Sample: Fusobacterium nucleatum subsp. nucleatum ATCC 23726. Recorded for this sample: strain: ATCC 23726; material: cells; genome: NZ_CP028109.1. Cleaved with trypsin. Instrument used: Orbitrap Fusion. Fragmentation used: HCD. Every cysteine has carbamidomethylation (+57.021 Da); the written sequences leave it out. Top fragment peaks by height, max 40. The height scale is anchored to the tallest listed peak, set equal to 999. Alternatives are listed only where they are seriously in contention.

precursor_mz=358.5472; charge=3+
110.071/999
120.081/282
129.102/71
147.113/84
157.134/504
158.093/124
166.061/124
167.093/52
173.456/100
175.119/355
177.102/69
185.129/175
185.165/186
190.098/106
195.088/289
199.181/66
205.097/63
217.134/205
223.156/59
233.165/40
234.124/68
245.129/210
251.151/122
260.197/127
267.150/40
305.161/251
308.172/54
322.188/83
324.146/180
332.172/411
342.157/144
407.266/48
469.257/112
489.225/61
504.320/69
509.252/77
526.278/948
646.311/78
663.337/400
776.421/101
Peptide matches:
  IALIHGFFR (very high)
Theoretical neutral mass: 1072.6182 Da
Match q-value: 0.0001
Protein: GPI inositol-deacylase PGAP1-like alpha/beta domain-containing protein (HMPREF0397_0960, D5RCM5)
Identified fragments: imm(H) = 110.071, imm(F) = 120.081, a2 = 157.134, y1-17 = 158.093, HG-28 internal = 167.093, y1 = 175.119, GF-28 internal = 177.102, b2 = 185.129, HG internal = 195.088, GF internal = 205.097, IH-28 internal = 223.156, IH internal = 251.151, y2-17 = 305.161, IHG internal = 308.172, y2 = 322.188, y5^2 = 332.172, HGF internal = 342.157, y3 = 469.257, HGFF internal = 489.225, y4-17 = 509.252, y4 = 526.278, y5-17 = 646.311, y5 = 663.337, y6 = 776.421